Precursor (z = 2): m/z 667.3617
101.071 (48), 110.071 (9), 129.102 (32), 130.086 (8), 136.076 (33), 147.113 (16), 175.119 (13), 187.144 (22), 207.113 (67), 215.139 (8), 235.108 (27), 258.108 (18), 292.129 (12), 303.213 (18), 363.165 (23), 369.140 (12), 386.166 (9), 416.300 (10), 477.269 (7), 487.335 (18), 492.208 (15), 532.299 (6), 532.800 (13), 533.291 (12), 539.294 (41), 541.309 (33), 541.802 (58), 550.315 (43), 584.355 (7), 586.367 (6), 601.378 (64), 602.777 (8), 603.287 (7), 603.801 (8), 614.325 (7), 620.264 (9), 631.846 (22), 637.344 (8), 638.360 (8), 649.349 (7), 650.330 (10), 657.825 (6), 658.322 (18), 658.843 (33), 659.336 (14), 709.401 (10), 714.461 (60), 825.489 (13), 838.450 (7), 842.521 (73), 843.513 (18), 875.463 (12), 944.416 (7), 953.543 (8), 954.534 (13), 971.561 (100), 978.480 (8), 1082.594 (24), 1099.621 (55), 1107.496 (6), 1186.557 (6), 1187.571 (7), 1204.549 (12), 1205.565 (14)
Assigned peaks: 147.11 = y1 +K | 303.21 = y2 +R | 416.30 = y3 +I | 487.34 = y4 +A | 601.38 = y5 +N | 714.46 = y6 +I | 842.52 = y7 +Q | 971.56 = y8 +E | 1099.62 = y9 +Q | 550.32 = y9++ | 631.85 = y10++ +Y | 235.11 = b2 +AY | 363.17 = b3 +Q | 492.21 = b4 +E | 620.26 = b5 +Q | 129.10 = y1-H2O | 130.09 = y1-NH3 | 584.36 = y5-NH3 | 825.49 = y7-NH3 | 953.54 = y8-H2O | 954.53 = y8-NH3 | 1082.59 = y9-NH3 | 541.31 = y9-H2O++ | 541.80 = y9-NH3++ | 207.11 = a2 | 258.11 = int(QE) | 292.13 = int(YQ) | 386.17 = int(QEQ) | 101.07 = Imm-Q | 136.08 = Imm-Y
Leading candidate: AYQEQINAIRK
ID confidence: 99%
Modifications: none
Monoisotopic mass: 1332.7150 Da
Precursor mass error: -4.6 ppm
Intensity explained: 71%
Source protein: Uncharacterized protein (Amuc_1426, B2UKX5)
Position in protein: 170-180
Precursor neutral mass: 1332.709 Da
Order not shown by the fragments: none

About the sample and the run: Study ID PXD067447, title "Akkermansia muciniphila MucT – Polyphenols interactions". The sample material stems from Akkermansia muciniphila ATCC BAA-835. Sample details: strain: MucT (ATCC BAA-835); material: cells; medium: basal medium; treatment: vehicle control; time: 21 h. The proteins underwent trypsin digestion. How were the spectra acquired? On Orbitrap Exploris 480, using HCD.